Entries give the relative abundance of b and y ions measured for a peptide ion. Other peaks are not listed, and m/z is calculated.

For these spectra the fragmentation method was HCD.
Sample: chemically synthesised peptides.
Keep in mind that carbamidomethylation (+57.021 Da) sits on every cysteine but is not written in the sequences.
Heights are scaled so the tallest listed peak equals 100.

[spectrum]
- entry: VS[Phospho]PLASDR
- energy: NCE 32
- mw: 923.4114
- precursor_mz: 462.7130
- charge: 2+
#m/z  intensité  attribution
448.215  100  y4
561.299  76  y5
658.352  50  y6
377.178  29  y3
329.680  28  y6 2+
175.119  23  y1
267.074  14  b2
290.146  2  y2
825.350  1  y7

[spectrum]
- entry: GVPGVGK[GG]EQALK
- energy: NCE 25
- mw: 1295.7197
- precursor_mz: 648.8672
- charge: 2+
#m/z  intensité  attribution
570.822  100  y10 2+
887.495  4  y7
1140.637  4  y10
1043.584  2  y9
410.240  1  b5

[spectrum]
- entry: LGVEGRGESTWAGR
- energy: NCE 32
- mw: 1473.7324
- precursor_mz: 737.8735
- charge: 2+
#m/z  intensité  attribution
538.765  100  y10 2+
863.401  43  y8
175.119  29  y1
489.257  29  y4
677.337  29  y6
798.410  29  b8
986.490  29  b10
1300.628  14  b13

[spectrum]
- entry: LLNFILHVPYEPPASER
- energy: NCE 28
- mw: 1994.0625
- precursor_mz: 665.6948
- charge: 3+
#m/z  intensité  attribution
656.336  100  y6
328.672  89  y6 2+
1045.495  75  y9
884.954  70  y15 2+
227.175  46  b2
559.283  37  y5
950.582  25  b8
523.251  23  y9 2+
175.119  18  y1
341.218  16  b3
827.933  16  y14 2+
941.497  16  y16 2+
641.315  11  y11 2+
754.399  11  y13 2+
1339.741  11  b11
488.287  9  b4
851.514  9  b7
785.379  5  y7
948.442  5  y8
280.145  4  y5 2+
1144.563  4  y10
1281.622  4  y11

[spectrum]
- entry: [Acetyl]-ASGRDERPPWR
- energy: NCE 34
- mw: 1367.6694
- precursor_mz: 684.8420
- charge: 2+
#m/z  intensité  attribution
529.237  100  b5
555.304  95  y4
597.786  56  b10 2+
175.119  42  y1
840.448  42  y6
420.727  31  y6 2+
658.279  31  b6
414.210  28  b4
814.380  26  b7
711.405  19  y5
955.474  13  y7
407.694  7  b7 2+
458.251  7  y3
356.206  6  y5 2+
478.241  6  y7 2+
1194.565  6  b10

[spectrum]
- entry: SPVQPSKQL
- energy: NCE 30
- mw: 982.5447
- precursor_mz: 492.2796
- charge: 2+
#m/z  intensité  attribution
572.340  100  y5
412.219  46  b4
185.092  37  b2
284.160  32  b3
448.764  23  y8 2+
724.399  13  b7
799.467  10  y7
260.160  9  y2
388.255  9  y3
700.399  9  y6
426.732  7  b8 2+
132.102  6  y1
475.287  5  y4
852.457  4  b8
596.304  3  b6
509.272  2  b5
400.237  1  y7 2+

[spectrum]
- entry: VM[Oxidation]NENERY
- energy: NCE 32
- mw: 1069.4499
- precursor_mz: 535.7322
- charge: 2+
#m/z  intensité  attribution
824.353  100  y6
581.268  20  y4
710.310  18  y5
971.389  16  y7
247.111  12  b2
486.198  10  y7 2+
338.182  8  y2
467.225  6  y3
182.081  3  y1
361.154  3  b3
445.195  2  b7 2+

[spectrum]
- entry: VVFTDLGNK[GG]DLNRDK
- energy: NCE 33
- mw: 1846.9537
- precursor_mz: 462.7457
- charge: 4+
#m/z  intensité  attribution
587.302  100  y9 2+
701.358  85  y11 2+
751.882  82  y12 2+
643.844  79  y10 2+
199.144  39  b2
558.791  31  y8 2+
645.368  31  y5
760.395  31  y6
532.284  23  y4
501.770  16  y7 2+
147.113  13  y1
1173.597  13  y9
825.416  11  y13 2+
418.241  10  y3
1002.533  9  y7
262.140  8  y2
323.188  8  y5 2+
562.287  6  b5
1116.576  5  y8
346.213  2  b3
372.863  2  y8 3+
380.701  2  y6 2+
429.565  2  y10 3+
391.871  1  y9 3+
447.260  1  b4
1286.681  1  y10

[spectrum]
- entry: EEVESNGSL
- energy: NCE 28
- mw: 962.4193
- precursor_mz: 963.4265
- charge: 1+
#m/z  intensité  attribution
259.092  100  b2
358.161  82  b3
487.203  80  b4
477.230  78  y5
606.273  54  y6
745.300  50  b7
574.235  42  b5
832.332  32  b8
705.341  29  y7
390.198  28  y4
276.155  18  y3
219.134  14  y2
132.102  4  y1

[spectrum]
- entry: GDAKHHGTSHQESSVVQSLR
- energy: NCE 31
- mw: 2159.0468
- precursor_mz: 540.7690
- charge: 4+
#m/z  intensité  attribution
503.294  100  y4
602.362  65  y5
375.235  45  y3
730.319  37  b14 2+
779.853  35  b15 2+
429.194  22  b12 3+
514.736  18  b10 2+
875.495  15  y8
458.204  14  b13 3+
643.287  13  b12 2+
175.119  12  y1
788.462  12  y7
578.766  11  b11 2+
701.430  11  y6
301.685  10  y5 2+
386.180  10  b11 3+
686.803  10  b13 2+
829.388  9  b16 2+
487.215  7  b14 3+
757.882  6  y14 2+
1004.537  6  y9
288.203  5  y2
703.327  5  b7
509.247  4  b5
646.306  4  b6
663.340  4  y18 3+
173.056  3  b2
252.150  3  y4 2+
520.238  3  b15 3+
551.276  3  y15 3+
553.261  3  b16 3+
323.656  2  b6 2+
372.188  2  b4
826.411  2  y15 2+
1028.466  2  b10
352.167  1  b7 2+
596.963  1  y16 3+

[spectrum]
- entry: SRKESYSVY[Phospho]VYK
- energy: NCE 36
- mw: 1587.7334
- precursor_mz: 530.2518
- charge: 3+
#m/z  intensité  attribution
652.274  100  y4
838.375  74  y6
310.176  65  y2
751.343  51  y5
147.113  45  y1
588.310  29  b5
409.245  26  y3
501.278  21  b4
590.755  18  b9 2+
372.235  16  b3
244.140  12  b2
376.190  11  b6 2+
294.659  10  b5 2+
469.241  10  b8 2+
251.143  8  b4 2+
419.706  7  b7 2+
937.474  7  b8
1180.503  7  b9
1001.438  4  y7
640.290  2  b10 2+
1279.572  2  b10
1088.470  1  y8

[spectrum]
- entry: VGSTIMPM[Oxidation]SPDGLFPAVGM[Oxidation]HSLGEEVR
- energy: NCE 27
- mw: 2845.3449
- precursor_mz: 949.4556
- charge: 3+
#m/z  intensité  attribution
1129.533  100  y21 2+
1130.526  76  y10
1195.053  22  y22 2+
589.294  16  y5
699.346  15  y13 2+
963.973  14  y18 2+
1397.684  14  y13
1007.489  13  y19 2+
458.261  11  b5
274.187  6  y2
175.119  5  y1
789.410  5  y7
857.933  5  y16 2+
345.177  3  b4
772.880  3  y14 2+
833.390  3  b8
926.469  3  y8
1081.006  3  y20 2+
1302.607  3  b13
1544.753  3  y14
403.230  2  y3
565.767  2  y10 2+
615.301  2  y11 2+
702.378  2  y6
920.422  2  b9
1029.478  2  b20 2+
1073.504  2  y9
1229.594  2  y11
1251.595  2  y23 2+
1714.858  2  y16
244.129  1  b3
915.446  1  y17 2+